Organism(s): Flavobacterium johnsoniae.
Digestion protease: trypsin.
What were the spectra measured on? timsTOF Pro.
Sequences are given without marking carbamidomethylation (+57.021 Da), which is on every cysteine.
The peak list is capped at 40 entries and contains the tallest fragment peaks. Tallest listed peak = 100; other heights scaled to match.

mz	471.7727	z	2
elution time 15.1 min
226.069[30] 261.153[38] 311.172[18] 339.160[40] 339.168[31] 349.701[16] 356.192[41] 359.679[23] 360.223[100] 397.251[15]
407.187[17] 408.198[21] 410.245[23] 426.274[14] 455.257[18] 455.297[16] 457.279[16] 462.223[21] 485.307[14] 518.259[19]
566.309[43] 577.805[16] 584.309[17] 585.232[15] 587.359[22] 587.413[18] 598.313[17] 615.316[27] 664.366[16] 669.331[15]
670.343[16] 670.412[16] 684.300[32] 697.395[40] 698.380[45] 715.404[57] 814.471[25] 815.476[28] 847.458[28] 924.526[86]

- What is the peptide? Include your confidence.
  1. INQLNVNK: 0.98

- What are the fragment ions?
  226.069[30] [none] 261.153[38] [y2] 311.172[18] [none] 339.160[40] [none] 339.168[31] [b3-NH3] 349.701[16] [y6-NH3²⁺] 356.192[41] [b3] 359.679[23] [none] 360.223[100] [y3] 397.251[15] [none]
407.187[17] [none] 408.198[21] [none] 410.245[23] [none] 426.274[14] [none] 455.257[18] [internal QLNV] 455.297[16] [none] 457.279[16] [none] 462.223[21] [none] 485.307[14] [none] 518.259[19] [none]
566.309[43] [none] 577.805[16] [none] 584.309[17] [none] 585.232[15] [none] 587.359[22] [y5] 587.413[18] [none] 598.313[17] [none] 615.316[27] [none] 664.366[16] [b6-H2O] 669.331[15] [none]
670.343[16] [none] 670.412[16] [none] 684.300[32] [none] 697.395[40] [none] 698.380[45] [y6-NH3] 715.404[57] [y6] 814.471[25] [none] 815.476[28] [none] 847.458[28] [none] 924.526[86] [none]

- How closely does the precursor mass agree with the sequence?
  The computed m/z is 471.7720; the error is therefore +1.5 ppm.